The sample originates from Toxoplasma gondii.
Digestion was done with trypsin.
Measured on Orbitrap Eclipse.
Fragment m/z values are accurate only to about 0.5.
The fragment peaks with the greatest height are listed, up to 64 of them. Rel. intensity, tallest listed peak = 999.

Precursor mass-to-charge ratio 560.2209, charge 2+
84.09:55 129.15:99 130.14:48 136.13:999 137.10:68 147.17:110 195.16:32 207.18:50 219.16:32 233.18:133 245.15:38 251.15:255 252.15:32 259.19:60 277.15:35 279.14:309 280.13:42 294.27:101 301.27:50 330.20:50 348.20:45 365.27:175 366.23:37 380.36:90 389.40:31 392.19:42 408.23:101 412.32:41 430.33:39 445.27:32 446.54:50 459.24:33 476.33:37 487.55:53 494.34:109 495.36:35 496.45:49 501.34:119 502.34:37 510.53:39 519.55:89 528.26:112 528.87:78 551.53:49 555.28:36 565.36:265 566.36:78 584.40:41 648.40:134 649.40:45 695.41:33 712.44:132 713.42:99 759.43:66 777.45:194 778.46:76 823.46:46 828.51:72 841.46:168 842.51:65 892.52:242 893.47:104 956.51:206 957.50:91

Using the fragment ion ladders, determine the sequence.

The precursor appears at m/z 560.2209 with charge 2+; its neutral mass is 1118.427 Da.

Stepping through the y ions from the C-terminus, beginning from water plus a proton (19.018):
y1 147.17: +128.15 = K/Q
y2 294.27: +147.10 = a mass that would fit F, or M(+15.99)
y3 365.27: +71.00 = A
y4 494.34: +129.07 = E
y5 565.36: +71.02 = A
y6 712.44: +147.08 = a mass that would fit F, or M(+15.99)
y7 841.46: +129.02 = E
y8 956.51: +115.05 = D
Delta (MH+ - last y): 162.92 = Y

Series: b; read from: N-terminus; start: a proton (1.007):
b2 279.14: +278.13 = maybe D + Y, or F + M, or M + M(+15.99); order not shown
b3 408.23: +129.09 = E
b4 555.28: +147.05 = a mass that would fit F, or M(+15.99)

What the steps support is YDE{147.05}AEA{147.10}(K/Q); they leave the rest open.

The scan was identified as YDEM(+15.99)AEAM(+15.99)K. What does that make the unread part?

- M(+15.99): calculated 147.035, observed 147.05
- M(+15.99): calculated 147.035, observed 147.10
Peptide mass: 1118.426 Da (calculated).

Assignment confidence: very strong, 99%
Peaks accounted for:
b2 279.14
y5 565.36
a2 251.15
y8 956.51
y3 365.27
y7 841.46
y6 712.44
y1 147.17
y4 494.34
b3 408.23
y2 294.27
y1-H2O 129.15
y8 13C 957.50
a3 380.36
y5 13C 566.36
y7 13C 842.51
y7-H2O 823.46
y4-H2O 476.33
y3 13C 366.23
b4 555.28
y4 13C 495.36
y2-NH3 277.15
y6-NH3 695.41